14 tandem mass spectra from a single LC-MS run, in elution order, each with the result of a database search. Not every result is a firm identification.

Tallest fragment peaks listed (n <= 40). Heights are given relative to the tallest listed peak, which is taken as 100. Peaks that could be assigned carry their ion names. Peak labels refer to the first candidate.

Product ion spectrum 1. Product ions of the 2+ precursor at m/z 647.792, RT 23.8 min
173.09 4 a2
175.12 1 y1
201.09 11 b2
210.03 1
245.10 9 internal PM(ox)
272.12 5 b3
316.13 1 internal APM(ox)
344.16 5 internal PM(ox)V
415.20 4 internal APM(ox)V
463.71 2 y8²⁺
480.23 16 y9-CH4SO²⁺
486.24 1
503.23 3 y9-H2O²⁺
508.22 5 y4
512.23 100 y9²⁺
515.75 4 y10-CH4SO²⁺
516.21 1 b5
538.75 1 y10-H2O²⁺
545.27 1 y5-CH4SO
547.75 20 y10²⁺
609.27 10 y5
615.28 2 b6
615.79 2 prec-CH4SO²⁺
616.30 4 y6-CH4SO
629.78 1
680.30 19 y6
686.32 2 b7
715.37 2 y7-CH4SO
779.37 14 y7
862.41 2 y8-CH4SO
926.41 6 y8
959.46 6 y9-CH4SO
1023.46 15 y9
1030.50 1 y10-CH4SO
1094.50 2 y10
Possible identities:
#1 AEAPM(ox)VATGM(ox)ER (99%)
Cleavages seen: 8 of 11 | Neutral mass: 1293.569 Da

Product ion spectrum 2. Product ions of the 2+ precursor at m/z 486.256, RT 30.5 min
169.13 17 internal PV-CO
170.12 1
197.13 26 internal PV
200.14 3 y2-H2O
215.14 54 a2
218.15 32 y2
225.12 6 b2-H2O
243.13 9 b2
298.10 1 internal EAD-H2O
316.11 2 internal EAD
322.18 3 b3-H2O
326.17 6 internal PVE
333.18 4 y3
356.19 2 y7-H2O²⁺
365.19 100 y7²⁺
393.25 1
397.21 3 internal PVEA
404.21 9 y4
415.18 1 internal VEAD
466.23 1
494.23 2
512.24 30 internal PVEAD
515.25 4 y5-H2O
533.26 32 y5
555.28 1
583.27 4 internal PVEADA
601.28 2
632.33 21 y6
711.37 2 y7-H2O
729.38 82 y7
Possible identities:
#1 ELPVEADAK (99%)
Cleavages seen: 6 of 8 | Neutral mass: 970.497 Da

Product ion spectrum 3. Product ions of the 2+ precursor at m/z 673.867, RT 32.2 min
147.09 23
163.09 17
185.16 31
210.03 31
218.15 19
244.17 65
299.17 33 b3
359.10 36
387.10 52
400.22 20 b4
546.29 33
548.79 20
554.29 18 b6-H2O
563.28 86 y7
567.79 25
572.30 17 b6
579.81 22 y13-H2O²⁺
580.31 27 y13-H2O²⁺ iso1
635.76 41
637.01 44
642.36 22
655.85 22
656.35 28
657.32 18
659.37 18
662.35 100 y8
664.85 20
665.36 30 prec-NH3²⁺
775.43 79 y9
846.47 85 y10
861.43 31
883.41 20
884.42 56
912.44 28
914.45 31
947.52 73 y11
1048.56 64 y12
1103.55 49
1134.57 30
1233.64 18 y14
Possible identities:
#1 LGQTTAIVGGTGSGK (99%)
Cleavages seen: 7 of 14 | Neutral mass: 1345.719 Da

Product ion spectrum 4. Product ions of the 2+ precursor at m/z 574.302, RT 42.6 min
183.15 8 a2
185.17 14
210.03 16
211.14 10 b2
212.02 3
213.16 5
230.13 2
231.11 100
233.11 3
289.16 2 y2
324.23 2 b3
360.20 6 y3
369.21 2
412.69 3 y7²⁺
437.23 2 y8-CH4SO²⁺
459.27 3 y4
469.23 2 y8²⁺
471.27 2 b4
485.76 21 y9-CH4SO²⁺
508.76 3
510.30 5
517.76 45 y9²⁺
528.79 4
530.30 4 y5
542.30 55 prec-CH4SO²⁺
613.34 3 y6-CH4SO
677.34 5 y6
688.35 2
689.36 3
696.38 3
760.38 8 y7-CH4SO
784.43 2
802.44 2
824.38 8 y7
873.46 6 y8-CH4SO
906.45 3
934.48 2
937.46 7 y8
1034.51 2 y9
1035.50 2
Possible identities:
#1 LPIM(ox)M(ox)AVANR (99%)
Cleavages seen: 8 of 9 | Neutral mass: 1146.589 Da

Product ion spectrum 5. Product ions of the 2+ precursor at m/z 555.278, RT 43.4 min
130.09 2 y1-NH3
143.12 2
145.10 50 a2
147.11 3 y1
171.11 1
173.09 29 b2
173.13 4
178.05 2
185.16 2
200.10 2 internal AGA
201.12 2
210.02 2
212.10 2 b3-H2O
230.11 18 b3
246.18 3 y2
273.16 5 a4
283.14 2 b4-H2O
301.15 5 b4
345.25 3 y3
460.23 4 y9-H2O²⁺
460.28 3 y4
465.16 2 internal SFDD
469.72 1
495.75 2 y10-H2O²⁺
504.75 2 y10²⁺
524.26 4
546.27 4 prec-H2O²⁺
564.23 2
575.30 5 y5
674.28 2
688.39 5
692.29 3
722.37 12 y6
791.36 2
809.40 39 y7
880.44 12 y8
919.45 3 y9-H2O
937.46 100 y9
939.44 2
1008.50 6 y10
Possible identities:
#1 TAGASFDDVVK (99%)
Cleavages seen: 10 of 10 | Neutral mass: 1108.541 Da

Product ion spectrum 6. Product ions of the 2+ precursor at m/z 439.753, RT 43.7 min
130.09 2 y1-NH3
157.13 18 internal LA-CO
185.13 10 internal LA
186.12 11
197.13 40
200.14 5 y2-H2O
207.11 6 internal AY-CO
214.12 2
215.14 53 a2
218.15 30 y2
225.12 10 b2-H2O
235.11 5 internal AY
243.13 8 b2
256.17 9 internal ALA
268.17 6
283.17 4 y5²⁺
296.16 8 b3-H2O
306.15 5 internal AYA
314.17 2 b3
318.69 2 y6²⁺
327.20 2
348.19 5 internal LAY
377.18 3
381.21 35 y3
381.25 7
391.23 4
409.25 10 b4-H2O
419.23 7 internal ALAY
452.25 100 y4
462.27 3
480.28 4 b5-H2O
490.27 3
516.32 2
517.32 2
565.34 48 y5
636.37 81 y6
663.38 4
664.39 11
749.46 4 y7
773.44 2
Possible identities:
#1 ELALAYAK (50%)
#2 EIALAYAK (50%)
Neutral mass: 877.491 Da

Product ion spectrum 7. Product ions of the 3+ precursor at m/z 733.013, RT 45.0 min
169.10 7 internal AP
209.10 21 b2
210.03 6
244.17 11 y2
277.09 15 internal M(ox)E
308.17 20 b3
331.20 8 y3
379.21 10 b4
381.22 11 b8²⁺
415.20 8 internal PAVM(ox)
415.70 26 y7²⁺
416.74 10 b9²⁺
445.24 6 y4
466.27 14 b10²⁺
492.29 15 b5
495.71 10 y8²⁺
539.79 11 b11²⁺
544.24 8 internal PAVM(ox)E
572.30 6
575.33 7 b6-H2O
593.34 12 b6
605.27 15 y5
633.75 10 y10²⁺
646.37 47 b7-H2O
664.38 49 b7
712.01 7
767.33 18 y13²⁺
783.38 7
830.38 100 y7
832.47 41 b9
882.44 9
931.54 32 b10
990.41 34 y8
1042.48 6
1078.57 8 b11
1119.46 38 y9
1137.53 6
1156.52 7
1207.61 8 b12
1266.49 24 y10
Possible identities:
#1 AHVALTAPAVM(ox)EC(cam)PQC(cam)NSPK (99%)
Cleavages seen: 16 of 19 | Neutral mass: 2196.017 Da

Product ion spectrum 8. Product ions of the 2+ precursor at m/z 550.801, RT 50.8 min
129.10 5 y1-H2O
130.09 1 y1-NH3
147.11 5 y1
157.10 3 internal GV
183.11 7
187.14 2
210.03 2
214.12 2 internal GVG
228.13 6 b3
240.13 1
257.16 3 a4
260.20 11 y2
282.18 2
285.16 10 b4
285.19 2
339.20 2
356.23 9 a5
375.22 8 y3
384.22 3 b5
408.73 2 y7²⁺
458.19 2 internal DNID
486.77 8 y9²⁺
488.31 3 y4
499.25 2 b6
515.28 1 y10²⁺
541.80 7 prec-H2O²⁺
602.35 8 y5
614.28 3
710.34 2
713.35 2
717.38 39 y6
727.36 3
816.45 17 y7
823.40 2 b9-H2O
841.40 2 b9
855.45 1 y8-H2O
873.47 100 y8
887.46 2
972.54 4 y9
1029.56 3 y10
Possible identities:
#1 AGVGVDNIDLK (99%)
Cleavages seen: 10 of 10 | Neutral mass: 1099.587 Da

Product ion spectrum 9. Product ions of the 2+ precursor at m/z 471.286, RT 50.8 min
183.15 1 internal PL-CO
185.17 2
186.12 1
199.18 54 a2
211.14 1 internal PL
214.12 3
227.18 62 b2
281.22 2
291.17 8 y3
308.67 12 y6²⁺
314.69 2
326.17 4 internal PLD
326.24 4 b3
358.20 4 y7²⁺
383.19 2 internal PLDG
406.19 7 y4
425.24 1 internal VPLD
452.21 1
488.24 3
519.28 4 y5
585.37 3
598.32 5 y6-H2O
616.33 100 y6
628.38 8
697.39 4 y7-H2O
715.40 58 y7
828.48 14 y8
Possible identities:
#1 ILVPLDGSK (99%)
Cleavages seen: 6 of 8 | Neutral mass: 940.557 Da

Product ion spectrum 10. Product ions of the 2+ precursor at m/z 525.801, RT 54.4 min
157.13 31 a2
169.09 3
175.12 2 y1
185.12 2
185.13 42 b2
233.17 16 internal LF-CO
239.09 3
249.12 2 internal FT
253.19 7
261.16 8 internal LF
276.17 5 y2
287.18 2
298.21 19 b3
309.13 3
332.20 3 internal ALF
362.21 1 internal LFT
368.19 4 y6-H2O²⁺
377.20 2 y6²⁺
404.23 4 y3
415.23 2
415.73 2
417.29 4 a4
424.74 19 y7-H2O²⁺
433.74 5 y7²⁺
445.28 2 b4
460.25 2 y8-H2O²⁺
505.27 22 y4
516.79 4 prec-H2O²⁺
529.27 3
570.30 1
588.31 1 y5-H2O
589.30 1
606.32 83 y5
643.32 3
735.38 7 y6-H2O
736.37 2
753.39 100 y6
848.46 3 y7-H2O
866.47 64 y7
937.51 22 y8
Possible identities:
#1 LALFTTQTR (99%)
Cleavages seen: 8 of 8 | Neutral mass: 1049.587 Da

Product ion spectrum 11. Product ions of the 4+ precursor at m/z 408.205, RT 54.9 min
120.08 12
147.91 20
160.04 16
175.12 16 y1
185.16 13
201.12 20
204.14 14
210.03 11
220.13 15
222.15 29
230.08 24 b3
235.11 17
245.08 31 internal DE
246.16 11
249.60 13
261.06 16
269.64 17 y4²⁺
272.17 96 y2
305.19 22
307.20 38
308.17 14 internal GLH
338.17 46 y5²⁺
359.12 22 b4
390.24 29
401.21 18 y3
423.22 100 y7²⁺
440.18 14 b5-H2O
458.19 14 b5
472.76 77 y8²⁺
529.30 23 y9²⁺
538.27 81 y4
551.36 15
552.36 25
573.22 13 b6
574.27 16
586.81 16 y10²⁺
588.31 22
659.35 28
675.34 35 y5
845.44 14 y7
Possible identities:
#1 GGDEVDLVGLHHEPR (99%)
Cleavages seen: 11 of 14 | Neutral mass: 1628.791 Da

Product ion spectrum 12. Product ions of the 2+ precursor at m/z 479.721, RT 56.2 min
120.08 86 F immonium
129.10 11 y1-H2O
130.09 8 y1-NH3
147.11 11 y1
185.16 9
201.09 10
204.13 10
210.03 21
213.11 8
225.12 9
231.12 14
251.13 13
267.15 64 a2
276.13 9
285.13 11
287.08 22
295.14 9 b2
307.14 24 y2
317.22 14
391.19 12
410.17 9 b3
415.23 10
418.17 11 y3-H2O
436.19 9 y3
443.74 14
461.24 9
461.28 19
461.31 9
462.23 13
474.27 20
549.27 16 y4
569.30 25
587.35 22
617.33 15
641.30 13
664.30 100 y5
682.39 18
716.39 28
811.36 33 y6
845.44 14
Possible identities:
#1 FFDIEC(cam)K (99%)
Cleavages seen: 6 of 6 | Neutral mass: 957.427 Da

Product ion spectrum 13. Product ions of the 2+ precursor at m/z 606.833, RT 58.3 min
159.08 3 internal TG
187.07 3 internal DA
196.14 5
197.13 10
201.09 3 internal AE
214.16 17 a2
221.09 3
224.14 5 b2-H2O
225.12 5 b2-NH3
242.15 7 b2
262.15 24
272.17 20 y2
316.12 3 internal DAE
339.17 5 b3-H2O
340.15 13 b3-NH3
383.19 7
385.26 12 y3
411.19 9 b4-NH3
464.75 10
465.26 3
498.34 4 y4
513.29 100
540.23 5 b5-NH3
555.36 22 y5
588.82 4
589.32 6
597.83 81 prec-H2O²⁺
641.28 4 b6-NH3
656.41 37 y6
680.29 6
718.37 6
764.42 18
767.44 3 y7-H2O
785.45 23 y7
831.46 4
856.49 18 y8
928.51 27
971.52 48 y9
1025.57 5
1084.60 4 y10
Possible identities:
#1 QLDAETGLLPR (50%)
#2 QLDAETGILPR (50%)
Neutral mass: 1211.651 Da

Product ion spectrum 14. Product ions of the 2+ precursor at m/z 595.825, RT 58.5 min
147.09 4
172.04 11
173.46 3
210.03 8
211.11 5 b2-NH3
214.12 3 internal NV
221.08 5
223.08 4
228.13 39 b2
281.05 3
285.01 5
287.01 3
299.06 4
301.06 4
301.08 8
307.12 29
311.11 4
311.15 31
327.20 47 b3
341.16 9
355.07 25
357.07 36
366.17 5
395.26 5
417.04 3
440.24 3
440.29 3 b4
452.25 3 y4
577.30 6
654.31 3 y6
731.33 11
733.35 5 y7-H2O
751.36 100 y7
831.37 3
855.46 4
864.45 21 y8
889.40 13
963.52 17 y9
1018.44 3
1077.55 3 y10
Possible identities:
#1 INVIPSDGTFK (99%)
Cleavages seen: 6 of 10 | Neutral mass: 1189.635 Da

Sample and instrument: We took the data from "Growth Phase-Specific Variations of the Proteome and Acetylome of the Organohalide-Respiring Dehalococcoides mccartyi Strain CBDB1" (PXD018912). Sample organism: Dehalococcoides mccartyi CBDB1. The study examines how the proteome and the lysine acetylome of the organohalide-respiring bacterium Dehalococcoides mccartyi strain CBDB1 change across growth phases when it grows on 1,2,3-trichlorobenzene. Triplicate cultures were harvested in exponential and stationary phase. A second experiment also covered the inoculum and a control culture without electron acceptor, alongside transcript quantification of reductive dehalogenase genes. Conditions of this sample: strain: CBDB1; material: cells; medium: carbonate-buffered synthetic medium with acetate, hydrogen and 1,2,3-trichlorobenzene. Proteins were proteolysed with trypsin.